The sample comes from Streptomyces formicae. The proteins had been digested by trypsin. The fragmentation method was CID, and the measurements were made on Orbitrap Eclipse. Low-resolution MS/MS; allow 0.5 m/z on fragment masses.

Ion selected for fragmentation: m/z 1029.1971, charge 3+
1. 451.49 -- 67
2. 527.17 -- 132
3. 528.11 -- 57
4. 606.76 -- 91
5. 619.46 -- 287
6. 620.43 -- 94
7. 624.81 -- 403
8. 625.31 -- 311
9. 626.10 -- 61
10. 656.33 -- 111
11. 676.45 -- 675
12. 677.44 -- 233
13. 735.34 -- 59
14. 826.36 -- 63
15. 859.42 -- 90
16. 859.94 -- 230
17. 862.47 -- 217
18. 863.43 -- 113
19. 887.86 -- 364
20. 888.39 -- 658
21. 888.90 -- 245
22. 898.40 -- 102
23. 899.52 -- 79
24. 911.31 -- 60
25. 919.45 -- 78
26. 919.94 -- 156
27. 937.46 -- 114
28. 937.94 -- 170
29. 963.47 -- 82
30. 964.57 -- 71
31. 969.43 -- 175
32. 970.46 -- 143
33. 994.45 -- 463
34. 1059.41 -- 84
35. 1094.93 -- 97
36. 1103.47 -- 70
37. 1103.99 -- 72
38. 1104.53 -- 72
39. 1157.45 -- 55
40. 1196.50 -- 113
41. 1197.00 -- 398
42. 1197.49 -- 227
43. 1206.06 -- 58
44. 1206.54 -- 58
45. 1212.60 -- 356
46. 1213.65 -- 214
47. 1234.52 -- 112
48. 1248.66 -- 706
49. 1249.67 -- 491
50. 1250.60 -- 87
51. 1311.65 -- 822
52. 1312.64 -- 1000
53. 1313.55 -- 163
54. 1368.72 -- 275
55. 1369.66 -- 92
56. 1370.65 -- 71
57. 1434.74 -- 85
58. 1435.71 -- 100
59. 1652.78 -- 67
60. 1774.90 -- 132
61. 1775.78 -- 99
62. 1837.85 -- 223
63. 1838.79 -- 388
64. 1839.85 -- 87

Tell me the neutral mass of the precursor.
3084.569 Da, the result of (m/z minus 1.00728) times 3.

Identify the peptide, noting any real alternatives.
(tmtpro)-TDTLYAGWVGPDAGEPSTTWGPAK(tmtpro) (99%)

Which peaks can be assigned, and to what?
451.49 is y1 | 606.76 is b8²⁺ | 619.46 is y3 | 620.43 is y3 iso1 | 624.81 is y9²⁺ | 656.33 is b9²⁺ | 676.45 is y4 | 677.44 is y4 iso1 | 735.34 is b4 | 826.36 is b13²⁺ | 859.42 is y14²⁺ | 862.47 is y5 | 863.43 is y5 iso1 | 888.39 is y15²⁺ | 898.40 is b5 | 919.94 is b15²⁺ | 937.94 is y16²⁺ | 963.47 is y6 | 969.43 is b6 | 1059.41 is y18²⁺ | 1094.93 is y19²⁺ | 1103.47 is b19-H2O²⁺ | 1196.50 is b20-H2O²⁺ | 1206.06 is b20²⁺ | 1212.60 is b8 | 1213.65 is b8 iso1 | 1234.52 is b21²⁺ | 1248.66 is y9 | 1249.67 is y9 iso1 | 1311.65 is b9 | 1368.72 is b10 | 1369.66 is b10 iso1 | 1434.74 is y11 | 1774.90 is y15 | 1775.78 is y15 iso1 | 1837.85 is b15

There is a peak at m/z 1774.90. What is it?
m/z 1774.90: y15, the last 15 residues (GPDAGEPSTTWGPAK), charge 1+.